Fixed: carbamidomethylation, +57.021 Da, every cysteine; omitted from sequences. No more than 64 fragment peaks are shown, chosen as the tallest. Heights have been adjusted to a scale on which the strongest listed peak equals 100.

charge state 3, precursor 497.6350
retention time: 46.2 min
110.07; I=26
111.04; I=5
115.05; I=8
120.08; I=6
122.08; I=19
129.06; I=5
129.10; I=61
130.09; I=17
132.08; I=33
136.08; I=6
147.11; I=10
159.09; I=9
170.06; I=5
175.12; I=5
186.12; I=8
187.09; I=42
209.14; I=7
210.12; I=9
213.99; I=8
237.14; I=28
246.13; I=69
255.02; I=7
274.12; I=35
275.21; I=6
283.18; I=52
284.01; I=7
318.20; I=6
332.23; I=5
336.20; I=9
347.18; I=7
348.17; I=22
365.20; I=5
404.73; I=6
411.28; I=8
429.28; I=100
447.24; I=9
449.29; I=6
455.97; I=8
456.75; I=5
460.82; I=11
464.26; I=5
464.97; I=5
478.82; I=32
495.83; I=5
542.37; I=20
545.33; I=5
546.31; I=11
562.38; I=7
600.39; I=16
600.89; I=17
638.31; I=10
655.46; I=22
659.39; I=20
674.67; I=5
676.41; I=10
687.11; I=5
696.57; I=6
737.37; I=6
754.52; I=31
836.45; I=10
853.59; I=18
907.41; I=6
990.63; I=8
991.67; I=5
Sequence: SWQVHVVLLPGKK
Chance of being right: 99%
Not ruled out: -
Modifications: none
Molecular formula: C71H115N19O16
Monoisotopic mass: 1489.8769 Da
Intensity explained: 61%
Organism: Homo sapiens
Measured neutral mass: 1489.883 Da
Ion assignments:
110.07; I=26 imm. H
111.04; I=5 ?
115.05; I=8 ?
120.08; I=6 ?
122.08; I=19 ?
129.06; I=5 ?
129.10; I=61 y(1)-H2O
130.09; I=17 y(1)-NH3
132.08; I=33 ?
136.08; I=6 ?
147.11; I=10 y(1)
159.09; I=9 imm. W
170.06; I=5 ?
175.12; I=5 ?
186.12; I=8 internal GK
187.09; I=42 ?
209.14; I=7 internal VH-CO
210.12; I=9 ?
213.99; I=8 ?
237.14; I=28 internal VH
246.13; I=69 a(2)
255.02; I=7 ?
274.12; I=35 b(2)
275.21; I=6 y(2)
283.18; I=52 internal PGK
284.01; I=7 ?
318.20; I=6 ?
332.23; I=5 y(3)
336.20; I=9 internal VHV
347.18; I=7 ?
348.17; I=22 ?
365.20; I=5 internal QVH
404.73; I=6 ?
411.28; I=8 y(4)-H2O
429.28; I=100 y(4)
447.24; I=9 ?
449.29; I=6 internal HVVL
455.97; I=8 ?
456.75; I=5 ?
460.82; I=11 ?
464.26; I=5 internal QVHV
464.97; I=5 ?
478.82; I=32 ?
495.83; I=5 y(9)++
542.37; I=20 y(5)
545.33; I=5 ?
546.31; I=11 ?
562.38; I=7 ?
600.39; I=16 ?
600.89; I=17 y(11)-NH3++
638.31; I=10 b(5)
655.46; I=22 y(6)
659.39; I=20 ?
674.67; I=5 ?
676.41; I=10 ?
687.11; I=5 ?
696.57; I=6 ?
737.37; I=6 b(6)
754.52; I=31 y(7)
836.45; I=10 b(7)
853.59; I=18 y(8)
907.41; I=6 ?
990.63; I=8 ?
991.67; I=5 ?

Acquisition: Derived from Homo sapiens. Fragmentation method: HCD.